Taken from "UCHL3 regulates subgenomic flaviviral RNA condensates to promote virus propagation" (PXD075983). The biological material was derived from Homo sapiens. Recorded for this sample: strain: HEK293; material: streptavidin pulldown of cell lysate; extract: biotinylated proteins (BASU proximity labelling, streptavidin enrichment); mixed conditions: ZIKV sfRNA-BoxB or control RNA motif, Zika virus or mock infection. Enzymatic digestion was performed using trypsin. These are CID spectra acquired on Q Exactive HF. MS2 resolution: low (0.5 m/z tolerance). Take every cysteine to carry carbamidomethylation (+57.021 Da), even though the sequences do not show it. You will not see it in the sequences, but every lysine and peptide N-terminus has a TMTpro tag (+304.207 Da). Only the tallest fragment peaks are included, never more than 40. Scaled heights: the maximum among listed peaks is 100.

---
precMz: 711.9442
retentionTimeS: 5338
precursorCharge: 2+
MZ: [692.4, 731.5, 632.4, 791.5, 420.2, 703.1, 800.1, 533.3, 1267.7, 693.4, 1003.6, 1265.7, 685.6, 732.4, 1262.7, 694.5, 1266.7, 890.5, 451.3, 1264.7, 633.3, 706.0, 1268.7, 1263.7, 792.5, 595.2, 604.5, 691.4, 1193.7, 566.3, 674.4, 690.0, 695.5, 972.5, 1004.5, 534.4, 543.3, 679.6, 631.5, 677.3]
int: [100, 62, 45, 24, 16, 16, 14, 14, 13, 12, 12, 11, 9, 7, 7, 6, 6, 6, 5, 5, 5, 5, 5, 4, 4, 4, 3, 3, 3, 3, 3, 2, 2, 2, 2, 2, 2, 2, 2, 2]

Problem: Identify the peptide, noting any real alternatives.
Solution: DLVVPGSK
ID confidence: firm

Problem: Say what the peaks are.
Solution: {"y_4": 692.4, "b_4": 731.5, "b_3": 632.4, "y_5": 791.5, "b_1": 420.2, "precursor-18^2": 703.1, "b_2": 533.3, "y_4 M+1": 693.4, "y_7": 1003.6, "b_4 M+1": 732.4, "y_6": 890.5, "y_1": 451.3, "b_3 M+1": 633.3, "y_5 M+1": 792.5, "a_3": 604.5, "y_4-18": 674.4, "b_7": 972.5, "y_7 M+1": 1004.5, "b_2 M+1": 534.4}

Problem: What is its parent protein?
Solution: Dual specificity protein kinase TTK (TTK, P33981), residues 308 to 315.

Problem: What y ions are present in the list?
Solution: y1, y4, y5, y6 and y7.

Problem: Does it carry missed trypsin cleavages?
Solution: Missed cleavages: none.